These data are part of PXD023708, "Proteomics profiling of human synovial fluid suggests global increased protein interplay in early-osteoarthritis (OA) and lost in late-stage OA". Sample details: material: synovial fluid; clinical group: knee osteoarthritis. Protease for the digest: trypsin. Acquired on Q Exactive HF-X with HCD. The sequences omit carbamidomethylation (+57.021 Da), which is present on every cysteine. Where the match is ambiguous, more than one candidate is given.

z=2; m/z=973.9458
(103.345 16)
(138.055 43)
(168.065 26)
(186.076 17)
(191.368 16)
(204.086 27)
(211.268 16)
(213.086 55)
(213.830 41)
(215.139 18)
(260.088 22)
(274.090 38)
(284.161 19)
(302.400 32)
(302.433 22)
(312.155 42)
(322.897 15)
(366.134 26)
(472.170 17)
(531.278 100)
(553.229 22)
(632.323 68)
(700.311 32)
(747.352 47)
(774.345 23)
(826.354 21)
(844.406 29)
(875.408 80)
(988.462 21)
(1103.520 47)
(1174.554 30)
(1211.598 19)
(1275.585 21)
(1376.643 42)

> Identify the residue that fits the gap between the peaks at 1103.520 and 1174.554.
The gap equals 71.034 and corresponds to alanine (A), which has a residue mass of 71.037.

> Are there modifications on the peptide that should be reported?
Yes, deamidation on N14.

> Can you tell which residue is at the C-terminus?
K, that is, lysine.

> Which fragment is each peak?
PD internal = 213.086, b3 = 260.088, PDV internal = 312.155, b5 = 472.170, y5 = 531.278, b6-H2O = 553.229, y6 = 632.323, y7 = 747.352, b9-H2O = 826.354, y17 2+ = 844.406, y9 = 875.408, y11 = 1103.520, y12 = 1174.554, y13 = 1275.585, y14 = 1376.643

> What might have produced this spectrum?
DGSPDVTTADIGAN[+0.9840]TPDATK (firm, 99%)

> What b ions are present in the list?
b3 and b5.

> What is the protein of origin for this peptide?
N-acetylmuramoyl-L-alanine amidase (PGLYRP2, Q96PD5), residues 175 to 194.

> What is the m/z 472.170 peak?
It is b5 at m/z 472.170: the first 5 residues (DGSPD), charge 1+.

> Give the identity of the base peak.
That's y5 at m/z 531.278, in other words the last 5 residues (PDATK), charge 1+.